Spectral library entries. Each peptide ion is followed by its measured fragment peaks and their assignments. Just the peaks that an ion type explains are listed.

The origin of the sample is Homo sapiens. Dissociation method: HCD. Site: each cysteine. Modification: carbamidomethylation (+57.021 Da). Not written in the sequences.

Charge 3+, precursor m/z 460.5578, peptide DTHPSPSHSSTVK
110.072  999 H immonium;
129.103  263 y1-H2O;
130.087  306 y1-NH3;
147.114  260 y1;
157.098  255 internal PS-CO;
185.093  246 internal PS;
189.088  82 a2;
235.120  130 internal HP;
239.115  163 internal TH;
246.182  72 y2;
329.681  145 y6++;
336.131  233 b3-H2O;
354.142  278 b3;
388.534  65 y11+++;
412.719  62 y8-H2O++;
421.724  371 y8++;
434.262  97 y4;
465.244  119 y9++;
504.761  68 y10-H2O++;
508.218  60 b10-H2O++;
513.767  154 y10++;
521.296  356 y5;
538.229  97 b5;
558.742  61 b11-H2O++;
658.354  135 y6;
704.304  86 b7-H2O;
722.312  70 b7;
824.428  74 y8-H2O;
842.441  382 y8;
929.473  96 y9
Conf.: high

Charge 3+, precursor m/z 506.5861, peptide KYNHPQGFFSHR
110.072  385 H immonium;
120.081  153 F immonium;
136.076  106 Y immonium;
175.120  441 y1;
198.124  123 internal PQ-CO;
226.120  296 internal PQ;
252.110  237 internal NH;
283.141  107 internal PQG;
389.184  160 b3-NH3;
399.211  218 y3;
415.174  182 internal YNH;
430.714  84 y7-H2O++;
431.207  84 y7-NH3++;
488.245  237 y8++;
526.244  275 b4-NH3;
543.269  381 b4;
546.281  281 y4;
547.768  91 y9-H2O++;
693.352  125 y5;
695.335  91 y11++;
750.371  999 y6;
861.405  147 y7-NH3;
878.428  204 y7;
975.483  527 y8
Conf.: high

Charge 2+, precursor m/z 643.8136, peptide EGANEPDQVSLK
129.102  29 y1-H2O;
130.086  31 y1-NH3;
147.112  87 y1;
169.060  49 b2-H2O;
186.087  67 internal AN;
187.071  74 b2;
226.081  47 internal NE-H2O;
240.097  47 b3-H2O;
244.092  95 internal NE;
258.107  39 b3;
260.196  43 y2;
315.130  26 internal ANE;
341.145  96 internal NEP;
347.228  197 y3;
354.140  144 b4-H2O;
355.121  62 b4-NH3;
372.150  42 b4;
393.720  47 y7++;
440.214  49 internal PDQV;
446.296  69 y4;
456.173  30 internal NEPD;
483.183  202 b5-H2O;
501.194  47 b5;
557.328  34 y5-NH3;
574.354  82 y5;
689.382  67 y6;
786.434  999 y7;
897.465  74 y8-H2O;
915.477  103 y8;
1029.519  101 y9
Conf.: high